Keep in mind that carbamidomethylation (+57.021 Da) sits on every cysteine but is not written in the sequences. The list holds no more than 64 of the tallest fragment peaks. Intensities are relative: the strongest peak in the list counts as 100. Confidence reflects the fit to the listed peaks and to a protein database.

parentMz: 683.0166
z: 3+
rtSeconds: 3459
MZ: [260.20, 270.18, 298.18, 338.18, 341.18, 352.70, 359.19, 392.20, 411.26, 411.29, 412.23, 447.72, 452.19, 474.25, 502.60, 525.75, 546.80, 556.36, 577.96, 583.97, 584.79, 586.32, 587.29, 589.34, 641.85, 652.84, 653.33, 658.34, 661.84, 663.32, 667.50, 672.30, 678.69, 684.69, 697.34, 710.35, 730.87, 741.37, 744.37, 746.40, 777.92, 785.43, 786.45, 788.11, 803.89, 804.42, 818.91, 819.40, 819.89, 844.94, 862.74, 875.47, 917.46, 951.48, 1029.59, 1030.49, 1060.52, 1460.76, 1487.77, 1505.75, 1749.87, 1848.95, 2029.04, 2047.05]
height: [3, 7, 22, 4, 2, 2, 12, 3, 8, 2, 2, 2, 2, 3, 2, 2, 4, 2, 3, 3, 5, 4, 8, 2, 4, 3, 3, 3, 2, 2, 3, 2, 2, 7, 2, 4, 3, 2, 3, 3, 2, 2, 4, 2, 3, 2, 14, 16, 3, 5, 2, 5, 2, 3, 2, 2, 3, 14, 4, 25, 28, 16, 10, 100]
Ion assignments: y3 at 359.19, y5 at 587.29, y11^2+ at 584.79, y14 at 1505.75, y15^2+ at 818.91, y16 at 1749.87, y16^3+ at 583.97, y17 at 1848.95, b3 at 298.18, b4 at 411.26, b10^2+ at 546.80, b12^2+ at 652.84, b14 at 1460.76, b16^2+ at 844.94, y3-H2O at 341.18, y14-H2O at 1487.77, y14-H2O^2+ at 744.37, b11-H2O^2+ at 586.32, a3 at 270.18, p at 2047.05, internal SHL at 338.18, y15^2+ isotope at 819.40
Top candidate: (+27.99)-AVVLMSHLGRPDGVPMPDK [probable, 85%]
Theoretical neutral mass: 2046.0391 Da
Mass error: -5.4 ppm
Precursor neutral mass: 2046.028 Da
Order not shown by the fragments: A1-V2, S6-L8, G9-R10, P11-D12, G13-V14, P15-M16, P17-K19

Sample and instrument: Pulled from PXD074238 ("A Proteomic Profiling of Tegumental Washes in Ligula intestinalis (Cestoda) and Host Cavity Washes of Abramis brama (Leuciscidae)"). Experimental condition: extract: PBS wash with protease inhibitors. enzyme=trypsin. Mass spectrometer used: timsTOF Pro.